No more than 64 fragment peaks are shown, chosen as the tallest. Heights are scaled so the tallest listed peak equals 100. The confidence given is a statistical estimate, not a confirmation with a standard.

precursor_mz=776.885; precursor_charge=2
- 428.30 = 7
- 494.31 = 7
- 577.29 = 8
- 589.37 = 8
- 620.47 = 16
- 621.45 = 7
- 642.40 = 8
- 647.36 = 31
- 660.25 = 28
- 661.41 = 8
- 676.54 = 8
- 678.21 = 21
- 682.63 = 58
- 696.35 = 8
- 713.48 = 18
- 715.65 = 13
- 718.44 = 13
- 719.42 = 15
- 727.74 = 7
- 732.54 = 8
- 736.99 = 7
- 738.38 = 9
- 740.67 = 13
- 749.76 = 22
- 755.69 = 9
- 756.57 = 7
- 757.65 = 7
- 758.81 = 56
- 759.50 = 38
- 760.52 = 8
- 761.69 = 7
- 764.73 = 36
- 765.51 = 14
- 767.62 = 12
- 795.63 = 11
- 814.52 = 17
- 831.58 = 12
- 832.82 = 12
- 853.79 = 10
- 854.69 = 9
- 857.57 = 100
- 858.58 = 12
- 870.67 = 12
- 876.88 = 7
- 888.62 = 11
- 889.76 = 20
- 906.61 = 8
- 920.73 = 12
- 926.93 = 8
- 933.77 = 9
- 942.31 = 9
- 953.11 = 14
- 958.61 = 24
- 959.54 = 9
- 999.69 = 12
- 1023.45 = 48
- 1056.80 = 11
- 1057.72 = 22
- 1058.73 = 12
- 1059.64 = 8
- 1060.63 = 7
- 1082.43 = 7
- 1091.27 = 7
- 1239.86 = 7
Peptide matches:
- ESYNTTPLPDFLR [probable, 90%]
Elemental formula: C70H105N17O23; Calculated mass: 1551.7569 Da; Matched intensity: 23%; Backbone bonds with an ion: 4 of 12; Precursor neutral mass: 1551.755 Da
Matched peaks: 857.57: y7 | 647.36: y5 | 958.61: y8 | 678.21: b6-H2O | 858.58: y7 13C | 959.54: y8 13C | 696.35: b6 | 906.61: b8 | 577.29: b5-H2O | 494.31: b4

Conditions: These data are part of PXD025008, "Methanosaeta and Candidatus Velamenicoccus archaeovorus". Recorded for this sample: run type: fraction series; organism: Methanosaeta and Candidatus Velamenicoccus archaeovorus (enrichment culture); material: cells; medium: methanogenic medium with limonene as carbon source; fraction: gel slice 10. Proteolysis was carried out with trypsin. Data were collected with CID fragmentation on LTQ Orbitrap Velos. MS2 resolution: low (0.5 m/z tolerance).